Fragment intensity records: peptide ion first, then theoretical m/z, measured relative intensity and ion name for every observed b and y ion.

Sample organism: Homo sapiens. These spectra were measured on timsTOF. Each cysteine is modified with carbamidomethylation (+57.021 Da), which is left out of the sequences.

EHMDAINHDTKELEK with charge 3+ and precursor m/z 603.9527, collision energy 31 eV
267.109 (344) [b2+]
398.149 (551) [b3+]
500.259 (818) [y8++]
513.176 (164) [b4+]
532.217 (551) [b9++]
557.280 (999) [y9++]
584.213 (336) [b5+]
646.377 (508) [y5+]
649.341 (784) [y11++]
697.297 (310) [b6+]
706.854 (594) [y12++]
747.425 (525) [y6+]
772.375 (603) [y13++]
811.340 (612) [b7+]
832.373 (964) [b14++]
840.904 (172) [y14++]
862.452 (568) [y7+]
1113.553 (542) [y9+]

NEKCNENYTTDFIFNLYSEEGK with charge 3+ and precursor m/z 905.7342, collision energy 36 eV
549.251 (373) [y5+]
646.261 (103) [b5+]
685.270 (243) [b11++]
712.315 (84) [y6+]
758.804 (999) [b12++]
1052.410 (271) [b8+]
1086.510 (672) [y9+]
1346.663 (644) [y11+]

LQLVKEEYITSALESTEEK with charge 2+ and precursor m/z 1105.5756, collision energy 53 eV
454.302 (441) [b4+]
593.278 (999) [y5+]
711.440 (584) [b6+]
722.320 (298) [y6+]
840.483 (337) [b7+]
993.474 (753) [y9+]
1003.546 (428) [b8+]
1094.521 (428) [y10+]
1116.630 (272) [b9+]
1207.605 (467) [y11+]
1370.669 (350) [y12+]

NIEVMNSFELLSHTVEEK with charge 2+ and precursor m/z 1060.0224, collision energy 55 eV
228.134 (261) [b2+]
357.177 (999) [b3+]
405.198 (299) [y3+]
456.245 (541) [b4+]
504.266 (173) [y4+]
587.286 (294) [b5+]
605.314 (397) [y5+]
701.329 (89) [b6+]
742.373 (635) [y6+]
788.361 (467) [b7+]
829.405 (504) [y7+]
935.429 (500) [b8+]
942.489 (89) [y8+]
1055.573 (331) [y9+]
1064.472 (280) [b9+]
1177.556 (131) [b10+]
1184.616 (308) [y10+]
1290.640 (336) [b11+]
1331.684 (215) [y11+]
1418.716 (103) [y12+]
1532.759 (61) [y13+]
1663.800 (243) [y14+]

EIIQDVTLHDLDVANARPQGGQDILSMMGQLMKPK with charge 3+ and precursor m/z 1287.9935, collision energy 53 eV
599.304 (617) [b5+]
698.372 (351) [b6+]
952.497 (839) [b17++]
1150.578 (670) [y10+]
1164.589 (213) [b10+]
1235.640 (999) [y23++]
1400.217 (595) [b26++]
1559.768 (701) [b29++]

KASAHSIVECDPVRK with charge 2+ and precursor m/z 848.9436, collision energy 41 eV
495.267 (377) [b5+]
499.335 (999) [y4+]
582.299 (810) [b6+]
794.452 (555) [b8+]
1202.620 (633) [y10+]

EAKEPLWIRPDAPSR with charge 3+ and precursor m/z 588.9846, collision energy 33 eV
430.241 (794) [y4+]
458.225 (999) [b4+]
549.296 (928) [y9++]
605.838 (856) [y10++]
642.321 (455) [y6+]
654.365 (972) [y11++]
668.356 (562) [b11++]
718.886 (651) [y12++]
782.933 (660) [y13++]
854.441 (562) [b7+]

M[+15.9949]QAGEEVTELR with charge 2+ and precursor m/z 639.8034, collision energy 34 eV
276.101 (642) [b2+]
288.203 (714) [y2+]
347.138 (464) [b3+]
417.246 (642) [y3+]
518.293 (999) [y4+]
533.202 (633) [b5+]
617.362 (508) [y5+]
662.245 (401) [b6+]
746.404 (375) [y6+]
761.313 (526) [b7+]
875.447 (500) [y7+]
932.468 (651) [y8+]
1003.505 (937) [y9+]
1131.564 (89) [y10+]

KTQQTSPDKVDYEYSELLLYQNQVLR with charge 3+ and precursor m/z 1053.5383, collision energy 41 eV
288.203 (535) [y2+]
486.267 (633) [b4+]
614.812 (812) [b11++]
629.373 (874) [y5+]
630.377 (196) [y10++]
757.432 (455) [y6+]
760.865 (544) [b13++]
886.427 (678) [b8+]
920.495 (250) [y7+]
1006.976 (758) [b17++]
1033.579 (999) [y8+]
1063.518 (285) [b18++]
1120.060 (758) [b19++]
1228.617 (508) [b11+]

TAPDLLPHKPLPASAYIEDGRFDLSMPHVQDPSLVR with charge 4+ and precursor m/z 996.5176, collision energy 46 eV
571.356 (280) [y5+]
574.315 (739) [y10++]
611.340 (609) [b6+]
686.383 (90) [y6+]
814.442 (999) [y7+]
973.547 (589) [b9+]

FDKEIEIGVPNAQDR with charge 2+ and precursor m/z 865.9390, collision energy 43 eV
391.198 (755) [b3+]
520.240 (573) [b4+]
633.324 (621) [b5+]
700.337 (646) [y6+]
762.367 (901) [b6+]
799.406 (987) [y7+]
856.427 (914) [y8+]
875.451 (670) [b7+]
932.472 (646) [b8+]
969.511 (524) [y9+]
1098.554 (999) [y10+]
1128.594 (536) [b10+]
1211.638 (597) [y11+]
1340.680 (938) [y12+]

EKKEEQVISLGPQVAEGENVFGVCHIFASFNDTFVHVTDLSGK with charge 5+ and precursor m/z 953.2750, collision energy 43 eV
404.250 (869) [y4+]
428.730 (558) [y8++]
515.282 (675) [b4+]
536.288 (681) [b9++]
551.798 (571) [y10++]
592.830 (765) [b10++]
602.322 (578) [y11++]
620.325 (519) [y6+]
621.340 (519) [b11++]
719.393 (539) [y7+]
733.896 (999) [b13++]
772.384 (253) [b6+]
783.430 (629) [b14++]
818.949 (578) [b15++]
856.452 (311) [y8+]
871.452 (454) [b7+]
883.470 (246) [b16++]
955.521 (318) [y9+]
984.536 (513) [b8+]
999.502 (409) [y18++]
1033.524 (221) [b19++]
1071.568 (162) [b9+]
1184.652 (357) [b10+]
1226.092 (285) [y22++]
1241.674 (195) [b11+]
1349.160 (337) [y24++]

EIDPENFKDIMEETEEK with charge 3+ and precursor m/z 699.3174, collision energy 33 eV
455.214 (333) [b4+]
635.288 (256) [y5+]
764.331 (384) [y6+]
821.369 (632) [y13++]
869.896 (999) [y14++]
895.371 (658) [y7+]
927.409 (273) [y15++]

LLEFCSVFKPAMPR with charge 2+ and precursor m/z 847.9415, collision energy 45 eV
272.172 (436) [y2+]
356.218 (468) [b3+]
403.212 (348) [y3+]
474.249 (576) [y4+]
503.286 (398) [b4+]
571.302 (746) [y5+]
663.317 (202) [b5+]
699.397 (480) [y6+]
846.465 (999) [y7+]
849.417 (519) [b7+]
945.534 (341) [y8+]
1032.566 (303) [y9+]
1192.597 (234) [y10+]
1468.708 (360) [y12+]